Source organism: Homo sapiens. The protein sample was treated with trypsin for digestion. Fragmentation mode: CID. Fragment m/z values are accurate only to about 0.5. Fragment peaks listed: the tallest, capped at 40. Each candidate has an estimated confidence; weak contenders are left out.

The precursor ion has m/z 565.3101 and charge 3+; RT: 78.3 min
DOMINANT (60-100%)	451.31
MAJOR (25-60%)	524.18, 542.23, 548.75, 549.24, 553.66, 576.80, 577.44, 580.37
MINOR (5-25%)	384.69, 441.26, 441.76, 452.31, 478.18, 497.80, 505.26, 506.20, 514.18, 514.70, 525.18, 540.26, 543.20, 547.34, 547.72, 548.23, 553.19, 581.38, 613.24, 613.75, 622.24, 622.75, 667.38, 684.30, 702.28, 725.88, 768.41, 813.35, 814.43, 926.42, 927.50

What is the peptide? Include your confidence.
EDPTVSALLTSEK(tmtpro), high, 99%

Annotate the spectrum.
451.31	y1
580.37	y2
542.23	b5
548.75	b11-18^2
576.80	y8^2
524.18	b5-18
452.31	y1+i
667.38	y3
441.26	y5^2
813.35	b8
384.69	y4^2
622.24	b12^2
497.80	y6^2
581.38	y2+i
814.43	b8+i
514.18	b10^2 or a5
525.18	b5-18+i
926.42	b9
725.88	y11^2
543.20	b5+i
505.26	b10-18^2
768.41	y4

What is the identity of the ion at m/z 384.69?
The peak at m/z 384.69 comes from y4^2, that is, the last 4 residues (TSEK), charge 2+.